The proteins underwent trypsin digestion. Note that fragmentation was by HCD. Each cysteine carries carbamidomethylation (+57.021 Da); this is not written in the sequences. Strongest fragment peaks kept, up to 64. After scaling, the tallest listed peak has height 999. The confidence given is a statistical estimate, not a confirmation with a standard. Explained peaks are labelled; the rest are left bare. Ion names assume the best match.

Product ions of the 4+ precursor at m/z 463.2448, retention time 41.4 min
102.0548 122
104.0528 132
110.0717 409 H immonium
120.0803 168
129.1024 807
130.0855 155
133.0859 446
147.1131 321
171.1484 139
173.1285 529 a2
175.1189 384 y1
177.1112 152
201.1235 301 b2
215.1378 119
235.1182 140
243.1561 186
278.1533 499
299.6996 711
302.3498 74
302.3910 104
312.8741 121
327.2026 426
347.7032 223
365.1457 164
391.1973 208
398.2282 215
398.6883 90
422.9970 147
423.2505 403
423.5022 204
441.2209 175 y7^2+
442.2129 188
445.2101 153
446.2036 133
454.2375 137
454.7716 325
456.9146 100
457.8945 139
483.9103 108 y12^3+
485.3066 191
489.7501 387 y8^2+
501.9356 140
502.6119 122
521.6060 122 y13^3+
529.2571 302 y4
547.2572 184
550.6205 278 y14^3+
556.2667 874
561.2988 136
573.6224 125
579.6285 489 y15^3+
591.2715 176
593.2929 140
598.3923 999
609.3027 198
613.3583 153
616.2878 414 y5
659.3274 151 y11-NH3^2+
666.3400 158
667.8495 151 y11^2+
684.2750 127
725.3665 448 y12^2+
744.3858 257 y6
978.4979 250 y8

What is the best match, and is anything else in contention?
LSSLDDKIPHKSPCPR
Estimated confidence: high, 99%

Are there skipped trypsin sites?
It contains 2, located after K7 and K11.

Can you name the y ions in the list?
y1, y4, y5, y6, y7, y8, y11, y12, y13, y14 and y15.